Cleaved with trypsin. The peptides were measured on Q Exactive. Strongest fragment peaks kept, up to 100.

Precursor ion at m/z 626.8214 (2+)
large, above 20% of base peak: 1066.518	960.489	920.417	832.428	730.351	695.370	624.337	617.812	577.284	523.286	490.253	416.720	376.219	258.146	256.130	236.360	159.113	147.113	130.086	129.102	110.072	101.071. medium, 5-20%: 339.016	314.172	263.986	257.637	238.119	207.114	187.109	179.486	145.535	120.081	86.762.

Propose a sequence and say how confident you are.
VSSFHATFTQK (99%)

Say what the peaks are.
y1 at 147.113, y3 at 376.219, y4 at 523.286, y5 at 624.337, y6 at 695.370, y7 at 832.428, y7²⁺ at 416.720, y8²⁺ at 490.253, y9 at 1066.518, y10²⁺ at 577.284, b2 at 187.109, b7 at 730.351, y1-H2O at 129.102, y1-NH3 at 130.086, y2-NH3 at 258.146, b3-H2O at 256.130, a2 at 159.113, p-H2O²⁺ at 617.812, imm Q at 101.071, imm H at 110.072, imm F at 120.081